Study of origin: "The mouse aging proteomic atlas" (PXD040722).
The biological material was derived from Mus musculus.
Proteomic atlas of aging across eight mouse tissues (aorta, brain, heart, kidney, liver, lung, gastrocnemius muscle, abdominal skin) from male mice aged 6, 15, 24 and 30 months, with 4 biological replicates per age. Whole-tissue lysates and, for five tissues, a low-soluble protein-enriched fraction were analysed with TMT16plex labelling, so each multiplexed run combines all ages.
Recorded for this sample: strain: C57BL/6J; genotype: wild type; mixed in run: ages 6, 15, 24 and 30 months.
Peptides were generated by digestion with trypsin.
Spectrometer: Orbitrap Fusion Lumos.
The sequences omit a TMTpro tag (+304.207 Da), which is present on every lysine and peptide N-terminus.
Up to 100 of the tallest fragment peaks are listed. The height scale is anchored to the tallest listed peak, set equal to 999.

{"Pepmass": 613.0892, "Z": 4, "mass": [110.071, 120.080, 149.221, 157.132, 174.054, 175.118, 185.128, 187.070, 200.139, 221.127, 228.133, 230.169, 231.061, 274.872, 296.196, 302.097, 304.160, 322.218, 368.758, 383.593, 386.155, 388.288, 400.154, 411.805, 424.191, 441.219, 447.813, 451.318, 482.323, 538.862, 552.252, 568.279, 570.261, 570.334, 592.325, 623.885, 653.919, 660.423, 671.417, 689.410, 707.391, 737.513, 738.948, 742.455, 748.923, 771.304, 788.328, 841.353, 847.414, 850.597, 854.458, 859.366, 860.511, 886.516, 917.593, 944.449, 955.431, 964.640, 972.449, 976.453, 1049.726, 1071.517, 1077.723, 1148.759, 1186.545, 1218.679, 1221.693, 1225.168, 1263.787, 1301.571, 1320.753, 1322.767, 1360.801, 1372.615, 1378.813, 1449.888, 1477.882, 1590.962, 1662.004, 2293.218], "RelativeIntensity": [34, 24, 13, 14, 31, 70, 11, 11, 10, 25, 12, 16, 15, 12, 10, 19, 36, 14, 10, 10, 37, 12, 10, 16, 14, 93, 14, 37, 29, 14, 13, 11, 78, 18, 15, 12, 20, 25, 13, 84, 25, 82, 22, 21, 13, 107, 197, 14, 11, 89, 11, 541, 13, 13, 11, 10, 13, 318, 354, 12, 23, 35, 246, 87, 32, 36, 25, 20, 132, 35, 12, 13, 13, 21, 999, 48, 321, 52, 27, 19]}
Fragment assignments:
immonium H 110.07
internal LA-CO 157.13
y1 175.12
internal LA 185.13
internal AD 187.07
internal IN-CO 200.14
internal IN 228.13
internal DD 231.06
internal ADD 302.10
y2 304.16
y5-NH3++ 386.16
y3-NH3 424.19
y3 441.22
y4-H2O 552.25
y4 570.26
b6-NH3++ 623.89
b1 737.51
y5-NH3 771.30
y5 788.33
y6-H2O 841.35
b2 850.60
y6 859.37
y7-NH3 955.43
b3 964.64
y7 972.45
a4 1049.73
y8 1071.52
b4 1077.72
b5 1148.76
y9 1186.55
p++ 1225.17
b6 1263.79
y10 1301.57
b7-H2O 1360.80
y11 1372.62
b7 1378.81
a8 1449.89
b8 1477.88
b9 1590.96
b10 1662.00
Sequences that fit:
- KINLADDVLAW[Dioxidation]EHER, probable, 90%
Mass error: +0.8 ppm
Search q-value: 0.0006
Source protein: BOS complex subunit NCLN (Ncln, Q8VCM8)
Observed mass: 2448.328 Da